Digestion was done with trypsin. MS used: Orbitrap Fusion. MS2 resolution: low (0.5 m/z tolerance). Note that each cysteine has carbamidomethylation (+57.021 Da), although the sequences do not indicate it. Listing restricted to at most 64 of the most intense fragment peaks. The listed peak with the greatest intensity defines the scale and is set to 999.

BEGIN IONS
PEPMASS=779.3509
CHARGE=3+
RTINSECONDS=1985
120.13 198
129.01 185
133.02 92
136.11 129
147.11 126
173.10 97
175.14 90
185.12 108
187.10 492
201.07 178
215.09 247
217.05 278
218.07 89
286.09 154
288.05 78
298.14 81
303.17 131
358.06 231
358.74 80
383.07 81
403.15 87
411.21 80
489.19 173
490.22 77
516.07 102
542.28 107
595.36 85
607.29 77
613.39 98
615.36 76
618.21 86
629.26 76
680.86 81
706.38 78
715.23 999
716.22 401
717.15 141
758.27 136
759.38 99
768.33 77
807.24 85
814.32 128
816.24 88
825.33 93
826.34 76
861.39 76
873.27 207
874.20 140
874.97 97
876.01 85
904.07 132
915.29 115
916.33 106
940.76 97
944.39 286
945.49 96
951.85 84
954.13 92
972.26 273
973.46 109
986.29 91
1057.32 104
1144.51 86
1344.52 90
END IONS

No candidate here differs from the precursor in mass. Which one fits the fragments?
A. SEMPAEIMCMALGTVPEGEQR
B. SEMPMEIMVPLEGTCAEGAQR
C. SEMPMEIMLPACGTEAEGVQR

The peptide is SEMPAEIMCMALGTVPEGEQR (A).

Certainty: 99%
Fragment assignments: 175.14 y1 | 303.17 y2 | 489.19 y4 | 618.21 y5 | 715.23 y6 | 358.06 y6++ | 814.32 y7 | 915.29 y8 | 972.26 y9 | 217.05 b2 | 516.07 b5 | 758.27 b7 | 286.09 y2-NH3 | 861.39 a8 | 490.22 y4 13C | 716.22 y6 13C